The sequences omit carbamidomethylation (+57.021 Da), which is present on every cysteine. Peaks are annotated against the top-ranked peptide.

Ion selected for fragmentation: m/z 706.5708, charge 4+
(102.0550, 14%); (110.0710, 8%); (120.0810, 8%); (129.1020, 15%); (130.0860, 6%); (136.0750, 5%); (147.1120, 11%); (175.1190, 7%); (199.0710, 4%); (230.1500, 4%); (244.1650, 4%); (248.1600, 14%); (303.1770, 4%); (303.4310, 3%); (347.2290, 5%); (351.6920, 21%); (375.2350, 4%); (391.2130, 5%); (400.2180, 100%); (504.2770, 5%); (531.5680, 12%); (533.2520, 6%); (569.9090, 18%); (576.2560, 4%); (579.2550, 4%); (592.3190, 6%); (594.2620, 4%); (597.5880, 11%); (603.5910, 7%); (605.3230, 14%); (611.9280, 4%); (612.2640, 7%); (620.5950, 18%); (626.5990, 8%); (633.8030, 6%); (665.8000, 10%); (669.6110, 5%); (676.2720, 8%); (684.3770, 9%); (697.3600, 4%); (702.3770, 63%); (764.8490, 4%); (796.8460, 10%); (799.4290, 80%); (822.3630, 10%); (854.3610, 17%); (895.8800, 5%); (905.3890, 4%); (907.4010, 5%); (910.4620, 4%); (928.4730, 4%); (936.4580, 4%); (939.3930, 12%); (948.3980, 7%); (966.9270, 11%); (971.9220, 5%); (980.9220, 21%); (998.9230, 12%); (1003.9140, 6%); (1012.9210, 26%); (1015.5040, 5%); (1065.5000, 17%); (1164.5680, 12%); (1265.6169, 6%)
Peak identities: 175.1190 y1 | 375.2350 y3 | 504.2770 y4 | 605.3230 y5 | 702.3770 y6 | 351.6920 y6++ | 799.4290 y7 | 400.2180 y7++ | 928.4730 y8 | 1015.5040 y9 | 676.2720 b6 | 665.8000 b11++ | 796.8460 b13++ | 531.5680 b13+++ | 854.3610 b14++ | 569.9090 b14+++ | 603.5910 b15+++ | 948.3980 b16++ | 1012.9210 b17++ | 391.2130 y7-H2O++ | 910.4620 y8-H2O | 1065.5000 y18-H2O++ | 895.8800 b15-H2O++ | 939.3930 b16-H2O++ | 1003.9140 b17-H2O++ | 102.0550 Imm-E | 110.0710 Imm-H | 120.0810 Imm-F
Proposed sequence: AEM(ox)GRN(deam)RDFVHFDDTSEPPTETVR (confidence 90%)
Modifications: oxidation on M3 and deamidation on N6
Molecular formula: C118H179N35O44S
Monoisotopic mass: 2822.2566 Da
Bond coverage: 12 of 23
Protein match: Alpha-2-macroglobulin (A2M, Q7SIH1)
Residues: 711-734
Taxon: Bos taurus
Order taken from the database: A1-N6, R7-H11, F12-D13, T22-V23

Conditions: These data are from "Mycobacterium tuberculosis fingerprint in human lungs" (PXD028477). Organisms in this study: Homo sapiens and Mycobacterium tuberculosis H37Rv. Sample conditions: material: exhaled breath condensate; extract: total protein, trypsin digest. Proteolysis was carried out with trypsin. The mass spectrometer used for acquisition was Q Exactive HF-X.